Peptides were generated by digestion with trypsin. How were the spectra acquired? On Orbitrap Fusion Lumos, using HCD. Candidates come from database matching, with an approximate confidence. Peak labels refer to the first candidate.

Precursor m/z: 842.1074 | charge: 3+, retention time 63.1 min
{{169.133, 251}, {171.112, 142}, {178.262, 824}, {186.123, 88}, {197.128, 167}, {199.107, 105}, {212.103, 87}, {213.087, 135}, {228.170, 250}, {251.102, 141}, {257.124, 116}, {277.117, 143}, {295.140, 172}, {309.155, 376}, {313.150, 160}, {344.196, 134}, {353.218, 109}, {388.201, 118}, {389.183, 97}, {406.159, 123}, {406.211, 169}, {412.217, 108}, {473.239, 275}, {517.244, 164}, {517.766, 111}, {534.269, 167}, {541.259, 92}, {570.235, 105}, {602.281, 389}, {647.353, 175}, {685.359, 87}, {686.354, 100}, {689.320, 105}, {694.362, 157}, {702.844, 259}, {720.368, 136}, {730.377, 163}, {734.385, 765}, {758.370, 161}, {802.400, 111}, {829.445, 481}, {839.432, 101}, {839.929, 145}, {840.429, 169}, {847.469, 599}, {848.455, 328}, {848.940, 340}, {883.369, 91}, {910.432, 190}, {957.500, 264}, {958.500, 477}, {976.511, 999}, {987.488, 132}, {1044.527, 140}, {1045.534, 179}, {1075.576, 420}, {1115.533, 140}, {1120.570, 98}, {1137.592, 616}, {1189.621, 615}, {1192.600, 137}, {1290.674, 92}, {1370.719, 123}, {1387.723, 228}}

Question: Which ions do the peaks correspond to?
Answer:
406.211 y3
534.269 y4
647.353 y5
734.385 y6
847.469 y7
976.511 y8
1075.576 y9
1189.621 y10
1290.674 y11
1387.723 y12
694.362 y12 2+
228.170 b2
829.445 b7
1137.592 b10
839.432 b15 2+
388.201 y3-H2O
389.183 y3-NH3
517.244 y4-NH3
958.500 y8-H2O
685.359 y12-H2O 2+
839.929 y15-NH3 2+
1120.570 b10-NH3
169.133 internal PV-CO
171.112 internal PT-CO
197.128 internal PV
199.107 internal PT
212.103 internal PN
257.124 internal QQ
277.117 internal FE
295.140 internal NPT-H2O
309.155 internal PPN
313.150 internal NPT
344.196 internal PVF
406.159 internal FEE
412.217 internal PTNV
473.239 internal PVFE
541.259 internal PTNVE
602.281 internal PVFEE
840.429 y15-NH3 2+ isotope

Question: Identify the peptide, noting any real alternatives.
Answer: VKPVFEEPPNPTNVEISLQQMK
Certainty: 99%

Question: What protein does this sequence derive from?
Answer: Tropomodulin 2 (TMOD2, A0A096NM39, Papio anubis), residues 172 to 193 (not unique: other genes encoding it, 3).

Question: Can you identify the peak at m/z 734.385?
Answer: The annotation at m/z 734.385 is y6, which stands for the last 6 residues (SLQQMK), charge 1+.

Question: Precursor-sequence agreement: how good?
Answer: We calculate m/z 842.1087, so the error is -1.6 ppm.

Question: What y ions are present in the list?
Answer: y3, y4, y5, y6, y7, y8, y9, y10, y11 and y12.